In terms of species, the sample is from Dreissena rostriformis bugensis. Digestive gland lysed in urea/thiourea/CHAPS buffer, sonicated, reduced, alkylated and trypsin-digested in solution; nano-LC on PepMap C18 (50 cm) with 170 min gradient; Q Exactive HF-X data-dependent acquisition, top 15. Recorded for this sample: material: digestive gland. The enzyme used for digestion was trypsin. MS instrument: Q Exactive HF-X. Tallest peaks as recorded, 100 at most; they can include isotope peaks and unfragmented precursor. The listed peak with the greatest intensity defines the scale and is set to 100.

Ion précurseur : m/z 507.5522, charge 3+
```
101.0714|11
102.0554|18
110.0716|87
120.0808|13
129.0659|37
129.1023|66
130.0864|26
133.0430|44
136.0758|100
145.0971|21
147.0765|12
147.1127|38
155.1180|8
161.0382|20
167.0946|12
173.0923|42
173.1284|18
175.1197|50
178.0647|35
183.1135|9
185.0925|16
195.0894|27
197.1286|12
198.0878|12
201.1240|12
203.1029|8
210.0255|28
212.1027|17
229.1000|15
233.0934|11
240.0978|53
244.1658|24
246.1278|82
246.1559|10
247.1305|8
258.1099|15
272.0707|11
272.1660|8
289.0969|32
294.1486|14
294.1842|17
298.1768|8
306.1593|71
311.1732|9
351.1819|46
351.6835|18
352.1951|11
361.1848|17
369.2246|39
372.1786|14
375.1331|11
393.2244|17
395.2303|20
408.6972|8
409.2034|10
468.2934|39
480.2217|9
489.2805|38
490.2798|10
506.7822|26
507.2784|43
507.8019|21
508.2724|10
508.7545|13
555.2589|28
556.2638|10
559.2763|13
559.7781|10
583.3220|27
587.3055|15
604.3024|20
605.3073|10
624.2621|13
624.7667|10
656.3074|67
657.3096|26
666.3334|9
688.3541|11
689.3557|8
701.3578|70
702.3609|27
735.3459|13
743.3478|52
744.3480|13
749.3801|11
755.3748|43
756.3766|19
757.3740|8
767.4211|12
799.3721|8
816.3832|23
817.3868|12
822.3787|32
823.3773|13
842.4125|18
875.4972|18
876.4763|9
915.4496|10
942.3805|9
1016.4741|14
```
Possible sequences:
#1 C[+57.0215]IAC[+57.0215]GHSANLDM[+15.9949]R	99%
Molecular formula: C58H97N21O21S3; Theoretical neutral mass: 1519.6330 Da; Precursor mass error: +1.2 ppm; Matched intensity: 16%; Cleavages seen: 5 of 12; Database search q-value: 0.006; Protein: Eukaryotic translation initiation factor 5 (DPMN_096265, A0A9D4L8E5); Protein positions: 123-135; Measured neutral mass: 1519.635 Da; Order not fixed by the main ion series: C1-I2, A3-G5, A8-M12
Peaks accounted for: 110.07 (imm(H)), 133.04 (a1), 175.12 (y1), 246.13 (a2), 247.13 (a2 isotope), 480.22 (y8 2+), 624.26 (y11 2+), 624.77 (y11 2+ isotope), 735.35 (y6), 822.38 (y7), 823.38 (y7 isotope)
Probably mixed in: TAVC[+57.0215]DVPPR (2+, m/z 507.75): 173.09 (b2), 369.22 (y3), 468.29 (y4), 583.32 (y5), 743.35 (y6)